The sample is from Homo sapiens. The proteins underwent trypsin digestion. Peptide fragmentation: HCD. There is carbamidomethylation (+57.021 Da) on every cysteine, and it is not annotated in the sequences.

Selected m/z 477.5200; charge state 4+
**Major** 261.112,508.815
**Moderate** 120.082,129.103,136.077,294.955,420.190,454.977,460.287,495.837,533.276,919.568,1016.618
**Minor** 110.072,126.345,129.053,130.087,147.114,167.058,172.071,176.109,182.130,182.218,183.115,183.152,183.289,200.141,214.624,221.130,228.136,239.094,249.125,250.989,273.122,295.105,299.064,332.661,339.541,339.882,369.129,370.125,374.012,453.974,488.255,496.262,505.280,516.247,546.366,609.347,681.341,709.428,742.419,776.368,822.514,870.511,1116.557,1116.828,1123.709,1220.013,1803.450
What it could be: {"FTGNIMQVPPLYSALKK": 0.99}
Share of listed intensity explained: 57%; Backbone bonds with an ion: 9 of 16; Protein's organism: Homo sapiens; Order taken from the database: F1-T2, G3-N4, M6-V8, S13-K16
Peaks accounted for: imm. F = 120.082, y1-18 = 129.103, y1-17 = 130.087, imm. Y = 136.077, y1 = 147.114, GN internal = 172.071, NI-28 internal = 200.141, a2 = 221.130, NI internal = 228.136, b2 = 249.125, TGN internal = 273.122, y9^3 = 339.541, b4 = 420.190, y8^2 = 460.287, a5 = 505.280, y9^2 = 508.815, b5-17 = 516.247, b5 = 533.276, y5 = 546.366, y6 = 709.428, y7 = 822.514, y8 = 919.568, y9 = 1016.618